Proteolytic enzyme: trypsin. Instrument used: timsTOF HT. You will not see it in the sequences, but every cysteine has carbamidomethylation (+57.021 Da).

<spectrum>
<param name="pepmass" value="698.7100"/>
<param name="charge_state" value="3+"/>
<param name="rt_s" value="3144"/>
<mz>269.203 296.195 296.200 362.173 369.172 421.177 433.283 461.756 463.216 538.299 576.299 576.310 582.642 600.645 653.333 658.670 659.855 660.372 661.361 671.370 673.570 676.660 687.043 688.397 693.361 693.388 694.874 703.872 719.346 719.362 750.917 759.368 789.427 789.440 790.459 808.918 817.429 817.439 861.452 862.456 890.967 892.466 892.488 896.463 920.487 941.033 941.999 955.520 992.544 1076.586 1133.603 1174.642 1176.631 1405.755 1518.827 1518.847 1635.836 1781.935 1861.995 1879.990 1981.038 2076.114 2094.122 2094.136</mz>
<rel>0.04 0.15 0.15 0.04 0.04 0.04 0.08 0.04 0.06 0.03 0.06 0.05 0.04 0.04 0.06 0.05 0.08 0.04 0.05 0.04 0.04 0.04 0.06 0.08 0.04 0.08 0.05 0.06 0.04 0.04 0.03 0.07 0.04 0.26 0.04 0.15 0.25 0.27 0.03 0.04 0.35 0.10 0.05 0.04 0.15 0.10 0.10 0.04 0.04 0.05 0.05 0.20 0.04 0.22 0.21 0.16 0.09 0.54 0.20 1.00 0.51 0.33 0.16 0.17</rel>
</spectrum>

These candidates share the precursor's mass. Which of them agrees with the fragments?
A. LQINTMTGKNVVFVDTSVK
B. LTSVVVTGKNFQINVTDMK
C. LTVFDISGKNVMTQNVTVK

Candidate C: LTVFDISGKNVMTQNVTVK.

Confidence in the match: confident
Fragment annotation: b3-H2O+ at 296.195 | int(VFD) at 362.173 | int(TVFD) at 463.216 | b10++ at 538.299 | b5+ at 576.299 | y12++ at 659.855 | b6-H2O+ at 671.370 | y6+ at 688.397 | b13-H2O++ at 694.874 | b13++ at 703.872 | y14-H2O++ at 750.917 | y7+ at 789.440 | y15-NH3++ at 808.918 | y15++ at 817.429 | y16++ at 890.967 | y8+ at 920.487 | y10+ at 1133.603 | b11+ at 1174.642 | y13+ at 1405.755 | y14+ at 1518.827 | y17-H2O+ at 1861.995 | y17+ at 1879.990 | y18+ at 1981.038 | precursor+ at 2094.122